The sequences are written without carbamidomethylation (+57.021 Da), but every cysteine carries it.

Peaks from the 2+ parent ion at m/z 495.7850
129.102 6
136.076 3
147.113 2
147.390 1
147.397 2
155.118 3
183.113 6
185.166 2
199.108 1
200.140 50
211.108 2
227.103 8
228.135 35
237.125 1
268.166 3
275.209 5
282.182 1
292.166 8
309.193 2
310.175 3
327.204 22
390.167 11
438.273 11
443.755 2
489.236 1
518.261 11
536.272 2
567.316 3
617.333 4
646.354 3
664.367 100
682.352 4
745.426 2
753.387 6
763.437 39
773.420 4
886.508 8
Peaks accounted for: 129.10 is y1-H2O, 136.08 is imm. Y, 147.11 is y1, 199.11 is int. PE-CO, 200.14 is a2, 211.11 is b2-NH3, 227.10 is int. PE, 228.14 is b2, 275.21 is y2, 292.17 is int. YK, 309.19 is b3-H2O, 310.18 is b3-NH3, 327.20 is b3, 390.17 is int. PEY, 438.27 is y3, 489.24 is int. VPEY, 518.26 is int. PEYK, 536.27 is b5-NH3, 567.32 is y4, 646.35 is y5-H2O, 664.37 is y5, 745.43 is y6-H2O, 763.44 is y6
Top candidate: NLVPEYKK
Match probability: 99%
Calculated monoisotopic mass: 989.5546 Da; Bonds covered: 6 of 7; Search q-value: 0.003; Observed mass: 989.555 Da

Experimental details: Species in the dataset: Spodoptera frugiperda and Trichoplusia ni. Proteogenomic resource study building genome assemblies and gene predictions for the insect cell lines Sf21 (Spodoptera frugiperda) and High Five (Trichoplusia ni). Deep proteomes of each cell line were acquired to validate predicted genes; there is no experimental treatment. Sample conditions: strain: High Five; material: cells; extract: tryptic peptides, high pH reversed-phase prefractionated; method: MaxQuant Andromeda peak list, HCD FTMS. Enzyme: trypsin. Fragment m/z values are singly charged equivalents where a charge could be assigned, and as recorded otherwise.